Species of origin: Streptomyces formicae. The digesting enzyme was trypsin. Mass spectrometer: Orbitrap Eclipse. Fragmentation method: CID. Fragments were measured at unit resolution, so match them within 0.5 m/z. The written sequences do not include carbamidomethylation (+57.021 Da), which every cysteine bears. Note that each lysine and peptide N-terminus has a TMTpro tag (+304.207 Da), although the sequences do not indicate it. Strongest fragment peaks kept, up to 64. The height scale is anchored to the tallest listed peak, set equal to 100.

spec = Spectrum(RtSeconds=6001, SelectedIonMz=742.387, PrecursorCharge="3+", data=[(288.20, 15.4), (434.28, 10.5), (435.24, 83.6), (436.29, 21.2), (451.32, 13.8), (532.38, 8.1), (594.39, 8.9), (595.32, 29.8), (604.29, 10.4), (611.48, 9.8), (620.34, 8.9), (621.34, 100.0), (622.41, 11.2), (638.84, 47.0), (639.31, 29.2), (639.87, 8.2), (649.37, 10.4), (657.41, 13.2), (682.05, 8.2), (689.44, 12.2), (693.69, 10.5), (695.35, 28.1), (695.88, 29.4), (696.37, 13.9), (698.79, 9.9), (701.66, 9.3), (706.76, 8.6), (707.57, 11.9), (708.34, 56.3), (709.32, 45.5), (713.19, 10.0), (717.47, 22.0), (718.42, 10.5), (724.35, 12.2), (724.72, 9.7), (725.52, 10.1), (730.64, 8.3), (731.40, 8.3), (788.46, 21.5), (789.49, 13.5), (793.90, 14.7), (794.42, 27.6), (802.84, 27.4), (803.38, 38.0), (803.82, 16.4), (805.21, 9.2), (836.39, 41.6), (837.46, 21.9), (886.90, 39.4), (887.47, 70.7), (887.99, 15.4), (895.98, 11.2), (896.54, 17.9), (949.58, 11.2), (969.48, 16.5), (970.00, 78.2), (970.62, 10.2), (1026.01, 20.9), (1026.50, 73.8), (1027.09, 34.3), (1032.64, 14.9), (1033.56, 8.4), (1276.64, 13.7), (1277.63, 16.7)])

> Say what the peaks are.
621.34 y4+ | 435.24 y3+ | 1026.50 b15++ | 708.34 y5+ | 638.84 b9++ | 836.39 y6+ | 886.90 b13-H2O++ | 803.38 b12++ | 695.35 b10++ | 717.47 b4+ | 837.46 y6+ 13C | 788.46 b5+ | 436.29 y3+ 13C | 896.54 y15++ | 969.48 b14++ | 288.20 y2+ | 1032.64 b7+ | 793.90 b12-H2O++ | 1276.64 b9+ | 789.49 b5+ 13C | 689.44 a4+ | 622.41 y4+ 13C | 949.58 y7+ | 895.98 b13++ | 718.42 b4+ 13C | 434.28 b1+ | 604.29 b3+ or y4-NH3+ | 1033.56 b7+ 13C

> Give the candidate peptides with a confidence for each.
ELGLADEDELQSWFIR, confident

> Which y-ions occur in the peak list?
y2, y3, y4, y5, y6, y7 and y15.

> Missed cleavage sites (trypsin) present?
Zero.

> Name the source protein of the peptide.
beta-N-acetylhexosaminidase (J4032_31700, A0ABY3WUT6), residues 345 to 360; it is shared, with other genes numbering 1.